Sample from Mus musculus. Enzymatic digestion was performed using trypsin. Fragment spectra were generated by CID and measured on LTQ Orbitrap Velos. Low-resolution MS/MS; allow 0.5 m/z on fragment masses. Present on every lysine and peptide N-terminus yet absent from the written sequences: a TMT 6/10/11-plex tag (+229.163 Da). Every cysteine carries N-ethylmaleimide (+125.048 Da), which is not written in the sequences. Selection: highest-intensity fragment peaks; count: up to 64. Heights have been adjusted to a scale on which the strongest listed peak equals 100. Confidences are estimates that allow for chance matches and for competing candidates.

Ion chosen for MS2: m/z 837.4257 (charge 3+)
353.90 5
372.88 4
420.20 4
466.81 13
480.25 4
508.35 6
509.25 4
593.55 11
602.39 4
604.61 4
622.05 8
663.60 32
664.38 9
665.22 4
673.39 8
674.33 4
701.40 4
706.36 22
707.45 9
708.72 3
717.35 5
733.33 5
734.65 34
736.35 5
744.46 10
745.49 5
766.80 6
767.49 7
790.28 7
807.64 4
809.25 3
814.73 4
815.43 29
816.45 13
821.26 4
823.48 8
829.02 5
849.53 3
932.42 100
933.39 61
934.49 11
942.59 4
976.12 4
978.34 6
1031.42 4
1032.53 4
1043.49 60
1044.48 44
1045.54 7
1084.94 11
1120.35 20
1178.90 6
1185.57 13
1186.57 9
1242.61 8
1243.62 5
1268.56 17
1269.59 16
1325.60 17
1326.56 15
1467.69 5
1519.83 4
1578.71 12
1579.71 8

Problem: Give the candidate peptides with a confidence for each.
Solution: GMIAAAACPQGPGVPEPEHAPR
Probability: 99%

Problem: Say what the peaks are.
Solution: 480.25 = y4+, 706.36 = y6+, 353.90 = y6++, 932.42 = y8+, 466.81 = y8++, 1031.42 = y9+, 1185.57 = y11+, 593.55 = y11++, 1242.61 = y12+, 622.05 = y12++, 1467.69 = y14+, 734.65 = y14++, 602.39 = b4+, 673.39 = b5+, 744.46 = b6+, 815.43 = b7+, 1043.49 = b8+, 1268.56 = b10+, 1325.60 = b11+, 663.60 = b11++, 1578.71 = b14+, 1084.94 = b19++, 1120.35 = b20++, 942.59 = b17-H2O++, 674.33 = b5+ 13C, 707.45 = y6+ 13C, 745.49 = b6+ 13C, 816.45 = b7+ 13C, 933.39 = y8+ 13C, 1044.48 = b8+ 13C, 1186.57 = y11+ 13C, 1243.62 = y12+ 13C, 1269.59 = b10+ 13C, 1326.56 = b11+ 13C, 1579.71 = b14+ 13C

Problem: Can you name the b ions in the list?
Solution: b4, b5, b6, b7, b8, b10, b11, b14, b19 and b20.